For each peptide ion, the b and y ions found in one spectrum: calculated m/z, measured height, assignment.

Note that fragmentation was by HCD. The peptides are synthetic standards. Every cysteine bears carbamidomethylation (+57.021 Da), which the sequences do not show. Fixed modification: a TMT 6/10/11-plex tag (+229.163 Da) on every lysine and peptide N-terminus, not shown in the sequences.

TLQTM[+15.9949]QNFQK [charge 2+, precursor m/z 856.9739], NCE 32
[
331.218:88 (b_1+),
376.276:100 (y_1+),
444.302:88 (b_2+),
504.334:62 (y_2+),
572.361:100 (b_3+),
651.403:38 (y_3+),
673.408:50 (b_4+),
765.446:38 (y_4+),
820.444:12 (b_5+),
893.504:50 (y_5+),
1141.587:25 (y_7+),
1209.614:12 (b_8+),
1269.646:12 (y_8+),
1337.672:12 (b_9+),
1382.730:12 (y_9+)
]

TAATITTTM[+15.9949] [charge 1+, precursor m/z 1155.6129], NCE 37
[
166.053:2 (y_1+),
267.101:4 (y_2+),
331.218:24 (b_1+),
402.255:40 (b_2+),
473.292:66 (b_3+),
574.340:100 (b_4+),
687.424:36 (b_5+),
788.472:26 (b_6+),
889.519:6 (b_7+),
990.567:1 (b_8+)
]

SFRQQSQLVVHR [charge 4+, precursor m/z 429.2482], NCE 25
[
156.593:3 (y_2++),
175.119:16 (y_1+),
206.127:10 (y_3++),
255.661:6 (y_4++),
312.178:23 (y_2+),
374.719:2 (b_4++),
411.246:78 (y_3+),
438.748:9 (b_5++),
464.271:2 (b_2+),
482.264:23 (b_6++),
510.315:31 (y_4+),
546.293:100 (b_7++),
547.807:2 (y_9++),
602.835:84 (b_8++),
623.399:8 (y_5+),
652.370:17 (b_9++),
701.904:3 (b_10++)
]

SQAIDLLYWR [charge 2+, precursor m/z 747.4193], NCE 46
[
175.119:42 (y_1+),
317.202:20 (b_1+),
361.198:12 (y_2+),
445.261:28 (b_2+),
516.298:38 (b_3+),
524.262:8 (y_3+),
629.382:12 (b_4+),
637.346:5 (y_4+),
744.409:100 (b_5+),
750.430:29 (y_5+),
857.493:18 (b_6+),
865.457:3 (y_6+),
970.577:3 (b_7+),
978.541:1 (y_7+),
1049.578:2 (y_8+)
]

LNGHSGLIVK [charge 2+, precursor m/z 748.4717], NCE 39
[
343.254:49 (b_1+),
369.708:4 (b_5++),
376.276:100 (y_1+),
398.219:15 (b_6++),
454.761:13 (b_7++),
457.297:46 (b_2+),
475.344:72 (y_2+),
491.816:2 (y_7++),
511.303:3 (b_8++),
514.319:37 (b_3+),
577.348:3 (y_9++),
588.428:38 (y_3+),
651.378:38 (b_4+),
701.512:10 (y_4+),
738.410:22 (b_5+),
758.534:36 (y_5+),
795.431:26 (b_6+),
845.566:43 (y_6+),
908.515:42 (b_7+),
982.625:11 (y_7+),
1021.599:30 (b_8+),
1039.646:10 (y_8+),
1120.668:14 (b_9+),
1153.689:12 (y_9+)
]

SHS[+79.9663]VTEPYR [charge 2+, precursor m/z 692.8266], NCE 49
[
175.119:100 (y_1+),
317.202:58 (b_1+),
338.182:6 (y_2+),
435.235:90 (y_3+),
454.261:26 (b_2+),
665.325:6 (y_5+),
764.394:6 (y_6+)
]

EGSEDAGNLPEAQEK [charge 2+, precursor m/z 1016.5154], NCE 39
[
359.213:39 (b_1+),
376.276:67 (y_1+),
416.234:16 (b_2+),
503.266:18 (b_3+),
505.318:33 (y_2+),
632.309:24 (b_4+),
633.377:24 (y_3+),
704.414:41 (y_4+),
747.336:100 (b_5+),
818.373:19 (b_6+),
833.457:6 (y_5+),
875.394:20 (b_7+),
930.509:97 (y_6+),
989.437:83 (b_8+),
1043.593:12 (y_7+),
1102.521:39 (b_9+),
1157.636:5 (y_8+),
1214.658:10 (y_9+),
1285.695:15 (y_10+),
1328.617:10 (b_11+),
1399.654:4 (b_12+),
1400.722:4 (y_11+),
1527.712:2 (b_13+),
1656.755:2 (b_14+)
]

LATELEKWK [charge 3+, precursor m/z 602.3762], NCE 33
[
343.254:71 (b_1+),
376.276:50 (y_1+),
414.291:25 (b_2+),
460.310:100 (y_3++),
515.339:10 (b_3+),
524.831:21 (y_4++),
562.355:23 (y_2+),
581.373:53 (y_5++),
622.387:29 (b_7++),
644.382:17 (b_4+),
645.895:8 (y_6++),
696.419:19 (y_7++),
715.426:9 (b_8++),
731.937:45 (y_8++),
757.466:5 (b_5+),
886.508:12 (b_6+),
1048.656:2 (y_4+)
]

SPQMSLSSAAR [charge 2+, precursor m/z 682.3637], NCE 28
[
175.119:26 (y_1+),
246.156:3 (y_2+),
317.202:84 (b_1+),
404.225:3 (y_4+),
491.257:5 (y_5+),
542.314:5 (b_3+),
604.341:3 (y_6+),
673.354:100 (b_4+),
691.373:9 (y_7+),
760.386:6 (b_5+),
822.414:7 (y_8+),
873.470:6 (b_6+),
960.502:3 (b_7+),
1047.525:68 (y_10+),
1118.571:5 (b_9+),
1189.608:10 (b_10+)
]

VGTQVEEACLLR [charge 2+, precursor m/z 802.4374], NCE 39
[
175.119:100 (y_1+),
288.203:12 (y_2+),
329.239:62 (b_1+),
386.260:29 (b_2+),
401.287:12 (y_3+),
487.308:22 (b_3+),
561.318:9 (y_4+),
615.366:59 (b_4+),
632.355:52 (y_5+),
714.435:40 (b_5+),
761.397:30 (y_6+),
843.477:34 (b_6+),
890.440:16 (y_7+),
972.520:32 (b_7+),
989.508:13 (y_8+),
1043.557:21 (b_8+),
1117.567:7 (y_9+),
1203.588:18 (b_9+),
1218.615:6 (y_10+),
1275.636:37 (y_11+),
1316.672:4 (b_10+),
1429.756:7 (b_11+)
]

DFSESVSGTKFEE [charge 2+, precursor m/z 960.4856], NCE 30
[
345.197:48 (b_1+),
492.266:26 (b_2+),
579.298:18 (b_3+),
708.340:32 (b_4+),
748.904:64 (b_10++),
781.429:13 (y_4+),
795.372:24 (b_5+),
822.438:51 (b_11++),
882.477:9 (y_5+),
886.959:100 (b_12++),
894.441:30 (b_6+),
939.498:26 (y_6+),
981.473:19 (b_7+),
1026.531:48 (y_7+),
1038.494:5 (b_8+),
1125.599:11 (y_8+),
1139.542:7 (b_9+),
1212.631:26 (y_9+),
1341.674:9 (y_10+),
1428.706:15 (y_11+),
1575.774:15 (y_12+)
]

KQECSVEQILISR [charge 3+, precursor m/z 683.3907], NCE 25
[
175.119:51 (y_1+),
262.151:16 (y_2+),
294.218:15 (b_1++),
358.247:11 (b_2++),
375.235:15 (y_3+),
422.768:76 (b_3++),
488.319:27 (y_4+),
502.784:38 (b_4++),
546.300:29 (b_5++),
587.428:11 (b_1+),
595.834:64 (b_6++),
601.403:15 (y_5+),
660.355:93 (b_7++),
724.384:98 (b_8++),
729.462:33 (y_6+),
780.926:100 (b_9++),
837.468:87 (b_10++),
858.504:44 (y_7+),
894.010:53 (b_11++),
937.526:60 (b_12++),
957.573:20 (y_8+),
1044.605:29 (y_9+),
1204.635:31 (y_10+),
1461.737:7 (y_12+)
]

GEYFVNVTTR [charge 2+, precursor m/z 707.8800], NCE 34
[
175.119:79 (y_1+),
276.167:14 (y_2+),
287.192:18 (b_1+),
345.201:6 (y_6++),
377.214:12 (y_3+),
416.234:59 (b_2+),
476.283:13 (y_4+),
579.298:47 (b_3+),
590.326:18 (y_5+),
689.394:17 (y_6+),
726.366:99 (b_4+),
825.434:63 (b_5+),
836.462:27 (y_7+),
939.477:100 (b_6+),
999.526:41 (y_8+),
1038.546:41 (b_7+),
1128.568:16 (y_9+),
1139.593:19 (b_8+)
]

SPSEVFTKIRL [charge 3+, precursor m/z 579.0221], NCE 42
[
132.102:3 (y_1+),
288.203:16 (y_2+),
317.202:74 (b_1+),
379.776:3 (y_4++),
401.287:8 (y_3+),
430.300:3 (y_5++),
501.287:24 (b_3+),
503.834:5 (y_6++),
553.368:21 (y_7++),
617.890:4 (y_8++),
630.330:100 (b_4+),
661.406:8 (y_9++),
667.890:25 (b_8++),
709.932:67 (y_10++),
724.432:14 (b_9++),
729.398:37 (b_5+),
758.545:4 (y_4+),
859.593:9 (y_5+),
876.466:5 (b_6+),
977.514:3 (b_7+),
1006.661:16 (y_6+),
1105.729:7 (y_7+),
1234.772:3 (y_8+),
1321.804:7 (y_9+),
1418.857:1 (y_10+)
]